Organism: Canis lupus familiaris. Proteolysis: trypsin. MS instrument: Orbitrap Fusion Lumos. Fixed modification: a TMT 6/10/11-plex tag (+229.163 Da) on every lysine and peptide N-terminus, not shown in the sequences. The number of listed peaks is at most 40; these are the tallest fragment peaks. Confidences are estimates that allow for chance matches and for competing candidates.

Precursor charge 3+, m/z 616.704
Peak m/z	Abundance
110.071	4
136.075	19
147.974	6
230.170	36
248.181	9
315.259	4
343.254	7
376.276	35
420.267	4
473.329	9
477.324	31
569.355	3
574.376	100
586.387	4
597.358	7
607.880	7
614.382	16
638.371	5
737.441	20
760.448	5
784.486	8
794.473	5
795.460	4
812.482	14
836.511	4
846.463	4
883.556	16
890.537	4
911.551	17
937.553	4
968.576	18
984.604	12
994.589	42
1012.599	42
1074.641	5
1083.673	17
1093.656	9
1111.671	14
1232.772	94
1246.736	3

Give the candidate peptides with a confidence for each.
1. RVEPTVTVYPTK (confidence 0.99)

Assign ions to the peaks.
y3+ = 574.376, b7-H2O+ = 994.589, b7+ = 1012.599, cleaved tag = 230.170, y1+ = 376.276, y2+ = 477.324, y4+ = 737.441, immonium Y = 136.075, b6+ = 911.551, a8+ = 1083.673, a6+ = 883.556, b3+ = 614.382, b8+ = 1111.671, b5+ = 812.482, a7+ = 984.604, b8-H2O+ = 1093.656, a5+ = 784.486, b3-NH3+ = 597.358, b5-H2O+ = 794.473, y6+ = 937.553, a3+ = 586.387, b5-NH3+ = 795.460, y5+ = 836.511

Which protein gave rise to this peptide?
DLA class II histocompatibility antigen, DR-1 beta chain (P18470), residues 123 to 134 (not unique: other genes encoding it, 47).